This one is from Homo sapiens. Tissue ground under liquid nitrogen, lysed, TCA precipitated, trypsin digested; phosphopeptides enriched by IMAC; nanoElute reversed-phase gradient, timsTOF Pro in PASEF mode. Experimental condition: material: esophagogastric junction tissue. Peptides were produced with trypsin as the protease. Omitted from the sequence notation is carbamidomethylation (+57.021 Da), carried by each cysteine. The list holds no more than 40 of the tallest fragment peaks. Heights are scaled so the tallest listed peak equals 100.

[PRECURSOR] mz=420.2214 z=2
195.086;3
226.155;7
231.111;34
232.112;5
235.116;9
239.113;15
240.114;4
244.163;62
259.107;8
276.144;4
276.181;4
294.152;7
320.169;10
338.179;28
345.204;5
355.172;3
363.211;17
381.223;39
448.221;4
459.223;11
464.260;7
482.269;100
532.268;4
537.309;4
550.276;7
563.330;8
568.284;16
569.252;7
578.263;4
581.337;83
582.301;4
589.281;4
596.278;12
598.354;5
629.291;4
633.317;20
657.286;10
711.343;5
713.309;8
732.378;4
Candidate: (pyro)-EFVTHPK (prob. 0.75) or another sequence or form (prob. 0.25)
Observed mass: 838.428 Da
Annotation:
195.086;3 [?]
226.155;7 [y2-H2O]
231.111;34 [a2]
232.112;5 [a2 M+1]
235.116;9 [HP internal]
239.113;15 [TH internal]
240.114;4 [TH internal M+1]
244.163;62 [y2]
259.107;8 [b2]
276.144;4 [?]
276.181;4 [?]
294.152;7 [?]
320.169;10 [VTH-H2O internal]
338.179;28 [VTH internal]
345.204;5 [?]
355.172;3 [?]
363.211;17 [y3-H2O]
381.223;39 [y3]
448.221;4 [?]
459.223;11 [b4]
464.260;7 [y4-H2O]
482.269;100 [y4]
532.268;4 [?]
537.309;4 [?]
550.276;7 [?]
563.330;8 [y5-H2O]
568.284;16 [a5]
569.252;7 [?]
578.263;4 [b5-H2O]
581.337;83 [y5]
582.301;4 [?]
589.281;4 [?]
596.278;12 [b5]
598.354;5 [?]
629.291;4 [?]
633.317;20 [?]
657.286;10 [?]
711.343;5 [?]
713.309;8 [?]
732.378;4 [?]